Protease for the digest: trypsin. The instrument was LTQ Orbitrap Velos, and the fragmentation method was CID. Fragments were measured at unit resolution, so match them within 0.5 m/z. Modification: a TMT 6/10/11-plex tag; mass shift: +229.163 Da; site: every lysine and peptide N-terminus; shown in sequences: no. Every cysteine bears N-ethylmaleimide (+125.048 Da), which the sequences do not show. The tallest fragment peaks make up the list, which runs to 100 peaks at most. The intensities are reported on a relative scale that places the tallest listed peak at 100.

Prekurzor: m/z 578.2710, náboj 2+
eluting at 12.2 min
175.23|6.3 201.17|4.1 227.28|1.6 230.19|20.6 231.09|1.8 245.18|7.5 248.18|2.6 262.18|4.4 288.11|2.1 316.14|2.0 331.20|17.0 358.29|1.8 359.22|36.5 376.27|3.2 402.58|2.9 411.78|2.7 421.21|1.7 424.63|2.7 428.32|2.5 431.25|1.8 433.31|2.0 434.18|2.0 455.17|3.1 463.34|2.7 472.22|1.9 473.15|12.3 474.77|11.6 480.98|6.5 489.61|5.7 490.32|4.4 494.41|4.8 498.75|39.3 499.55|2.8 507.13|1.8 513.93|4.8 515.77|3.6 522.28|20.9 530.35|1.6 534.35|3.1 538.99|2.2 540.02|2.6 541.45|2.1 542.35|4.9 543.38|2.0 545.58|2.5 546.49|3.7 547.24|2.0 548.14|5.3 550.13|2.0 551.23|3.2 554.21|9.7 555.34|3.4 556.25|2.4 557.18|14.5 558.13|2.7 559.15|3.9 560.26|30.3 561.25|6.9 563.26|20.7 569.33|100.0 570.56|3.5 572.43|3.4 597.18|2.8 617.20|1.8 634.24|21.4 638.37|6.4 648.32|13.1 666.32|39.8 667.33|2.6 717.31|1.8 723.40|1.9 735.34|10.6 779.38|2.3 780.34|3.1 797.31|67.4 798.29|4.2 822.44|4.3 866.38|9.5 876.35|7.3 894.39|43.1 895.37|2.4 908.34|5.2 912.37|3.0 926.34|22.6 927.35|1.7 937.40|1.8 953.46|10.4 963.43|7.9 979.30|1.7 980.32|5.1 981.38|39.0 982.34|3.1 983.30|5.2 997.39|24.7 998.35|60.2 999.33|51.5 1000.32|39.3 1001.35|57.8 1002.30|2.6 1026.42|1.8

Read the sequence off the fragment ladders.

For precursor m/z 578.2710 and charge 2+: neutral mass 1154.527 Da.

y-ion ladder, read starting at the C-terminus, from H2O plus a proton (19.018):
y1 175.23: +156.21 = R
y2 262.18: +86.95 = S
y3 490.32: +228.14 = C(+125.05)
y5 634.24: +143.92 = maybe G + S; order not shown
y6 797.31: +163.07 = Y
What is left from the last y ion to MH+: 358.22 = E with the terminal +229.16

b series, read from the N-terminus, beginning at a proton (1.007):
b1 359.22: +358.21 = E with the terminal +229.16
b2 522.28: +163.06 = Y
b4 666.32: +144.04 = maybe G + S; order not shown
b5 894.39: +228.07 = C(+125.05)
b6 981.38: +86.99 = S
What remains between the final b ion and the whole peptide (MH+, less water)? 156.14 = R

Putting the steps together: EY{144.04}CSR. This is not a full sequence.

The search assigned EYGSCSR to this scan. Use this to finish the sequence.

The gap of 144.04 is GS, calculated 144.053.
The whole peptide comes to 1154.523 Da, against 1154.527 measured.

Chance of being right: 95%
Ion assignments:
y1 +R	175.23
y2 +S	262.18
y3 +C	490.32
y5 +GS	634.24
y6 +Y	797.31
b1 +E	359.22
b2 +Y	522.28
b4 +GS	666.32
b5 +C	894.39
b6 +S	981.38
y2-NH3	245.18
y3-NH3	473.15
y4-H2O	559.15
y6-H2O	779.38
y6-NH3	780.34
b4-H2O	648.32
b5-H2O	876.35
b6-H2O	963.43
a1	331.20
a3	551.23
a4	638.37
a5	866.38
a6	953.46
precursor-H2O++	569.33
b4 M+1	667.33
y6 M+1	798.29
b5 M+1	895.37
b6 M+1	982.34